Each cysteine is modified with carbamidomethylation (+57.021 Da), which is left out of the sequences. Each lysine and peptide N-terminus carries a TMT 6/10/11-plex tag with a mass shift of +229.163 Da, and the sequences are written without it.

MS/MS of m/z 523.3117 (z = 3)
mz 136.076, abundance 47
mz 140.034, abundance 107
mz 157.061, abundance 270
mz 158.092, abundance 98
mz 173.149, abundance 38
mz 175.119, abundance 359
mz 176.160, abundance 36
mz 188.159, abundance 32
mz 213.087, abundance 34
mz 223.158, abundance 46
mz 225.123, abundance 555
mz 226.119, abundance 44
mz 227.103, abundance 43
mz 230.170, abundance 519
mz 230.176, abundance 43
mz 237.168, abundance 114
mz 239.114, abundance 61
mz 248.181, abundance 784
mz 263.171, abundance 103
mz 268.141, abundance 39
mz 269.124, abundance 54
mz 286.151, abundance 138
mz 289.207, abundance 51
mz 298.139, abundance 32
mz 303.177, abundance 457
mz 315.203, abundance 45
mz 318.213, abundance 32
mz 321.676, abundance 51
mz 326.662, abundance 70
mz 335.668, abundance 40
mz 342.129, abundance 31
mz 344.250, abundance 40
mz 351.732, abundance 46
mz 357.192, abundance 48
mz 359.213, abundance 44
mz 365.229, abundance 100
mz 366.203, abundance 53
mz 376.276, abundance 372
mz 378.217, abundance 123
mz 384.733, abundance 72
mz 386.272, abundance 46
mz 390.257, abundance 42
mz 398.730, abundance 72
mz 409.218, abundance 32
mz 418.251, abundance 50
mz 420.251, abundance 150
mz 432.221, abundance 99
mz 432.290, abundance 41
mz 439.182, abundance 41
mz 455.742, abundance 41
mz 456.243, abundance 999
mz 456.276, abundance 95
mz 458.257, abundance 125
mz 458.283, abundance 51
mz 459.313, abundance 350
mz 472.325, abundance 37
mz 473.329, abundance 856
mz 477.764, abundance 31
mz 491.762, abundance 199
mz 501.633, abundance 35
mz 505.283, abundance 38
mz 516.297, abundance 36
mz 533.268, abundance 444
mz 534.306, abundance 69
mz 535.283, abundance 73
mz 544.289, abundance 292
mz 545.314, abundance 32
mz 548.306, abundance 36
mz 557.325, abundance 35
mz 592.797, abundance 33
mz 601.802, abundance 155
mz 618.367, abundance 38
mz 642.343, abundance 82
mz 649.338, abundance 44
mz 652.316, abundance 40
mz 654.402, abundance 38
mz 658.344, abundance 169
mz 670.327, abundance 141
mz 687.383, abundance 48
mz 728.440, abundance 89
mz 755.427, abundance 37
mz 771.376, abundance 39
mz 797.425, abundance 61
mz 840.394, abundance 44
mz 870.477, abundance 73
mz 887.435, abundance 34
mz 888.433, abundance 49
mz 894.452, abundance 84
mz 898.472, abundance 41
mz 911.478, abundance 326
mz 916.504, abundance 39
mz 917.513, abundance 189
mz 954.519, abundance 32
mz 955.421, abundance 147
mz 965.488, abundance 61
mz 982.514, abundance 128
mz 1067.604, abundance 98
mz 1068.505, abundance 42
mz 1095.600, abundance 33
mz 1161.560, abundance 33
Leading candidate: RSPPEDAIPK [0.99]
Modified residues: only the fixed ones
Chemical formula: C64[13C]8H120N16[15N]2O20
Calculated monoisotopic mass: 1566.9135 Da
Error: -0.2 ppm
Bonds covered: 6 of 9
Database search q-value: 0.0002
Source protein: Regulator of chromosome condensation 1 (Rcc1, A0A8I5ZU07)
Residues: 55-64
Protein's organism: Rattus norvegicus
What each peak is: 230.170: whole tag, 237.168: y2²⁺, 342.129: int. PED, 376.276: y1, 386.272: b1, 398.730: b5²⁺, 439.182: int. PPED, 456.243: b6²⁺, 456.276: b2-NH3, 473.329: y2, 491.762: b7²⁺, 548.306: b8²⁺, 894.452: b6-NH3, 911.478: b6, 954.519: a7, 965.488: b7-NH3, 982.514: b7, 1067.604: a8, 1095.600: b8

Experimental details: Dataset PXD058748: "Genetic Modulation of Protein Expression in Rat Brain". Sample: Rattus norvegicus. Conditions of this sample: material: whole brain. The protein sample was treated with trypsin for digestion. The instrument in this experiment was Orbitrap Fusion; ions were fragmented by HCD.